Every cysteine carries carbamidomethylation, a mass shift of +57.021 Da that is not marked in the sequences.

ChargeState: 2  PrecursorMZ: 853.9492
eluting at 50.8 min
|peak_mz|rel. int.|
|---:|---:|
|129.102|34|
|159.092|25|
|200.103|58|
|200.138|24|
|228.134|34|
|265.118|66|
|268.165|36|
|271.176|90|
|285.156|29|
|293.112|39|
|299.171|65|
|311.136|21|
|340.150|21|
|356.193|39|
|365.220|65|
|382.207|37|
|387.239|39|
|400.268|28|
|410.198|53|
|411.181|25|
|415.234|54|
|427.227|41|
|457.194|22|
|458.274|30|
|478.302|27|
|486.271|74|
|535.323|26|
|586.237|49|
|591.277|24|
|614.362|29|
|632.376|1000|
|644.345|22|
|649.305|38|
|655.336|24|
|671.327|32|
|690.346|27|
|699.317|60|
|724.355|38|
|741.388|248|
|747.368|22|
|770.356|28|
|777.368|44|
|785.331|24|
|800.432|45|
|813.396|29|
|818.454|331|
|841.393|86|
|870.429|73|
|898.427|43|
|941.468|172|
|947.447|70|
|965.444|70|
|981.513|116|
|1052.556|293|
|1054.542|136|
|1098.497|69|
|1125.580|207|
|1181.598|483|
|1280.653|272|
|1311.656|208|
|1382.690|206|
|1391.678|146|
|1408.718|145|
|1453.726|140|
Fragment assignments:
365.220: y3 +FAK
478.302: y4 +L
535.323: y5 +G
632.376: y6 +P
818.454: y7 +W
981.513: y8 +Y
1052.556: y9 +A
1181.598: y10 +E
1408.718: y12 +QV
200.103: b3 +AAG
299.171: b4 +V
427.227: b5 +Q
655.336: b7 +VE
129.102: y1-18
200.138: y2-18
271.176: a4
228.134: int(VQ)
268.165: int(PGL)
285.156: int(GVQ)
356.193: int(AGVQ)
415.234: int(PGLF)
486.271: int(PGLFA)
159.092: imm. W
Match: AAGVQVEAYWPGLFAK (near certain, 99%)
Mods: none | Error: +0.6 ppm | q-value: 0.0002 | Protein match: 60S acidic ribosomal protein P1 (PPAR00522_LOCUS18497, A0A7S0YPJ6) | Residues: 57-72 | Precursor neutral mass: 1705.884 Da | Residues the ladder does not order: A1-G3, F14-K16

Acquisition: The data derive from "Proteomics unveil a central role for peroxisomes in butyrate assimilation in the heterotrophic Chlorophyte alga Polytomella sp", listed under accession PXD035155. Sample species: Polytomella sp. SAG 198.80. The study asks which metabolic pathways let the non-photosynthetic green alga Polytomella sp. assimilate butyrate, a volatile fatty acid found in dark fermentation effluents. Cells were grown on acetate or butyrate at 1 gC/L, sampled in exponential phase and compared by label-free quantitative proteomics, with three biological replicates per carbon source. Conditions of this sample: strain: SAG 198.80; material: cells; medium: HBP medium with butyrate (1 gC/L); time: exponential growth phase. The digesting enzyme was trypsin. Instrument used: Q Exactive HF.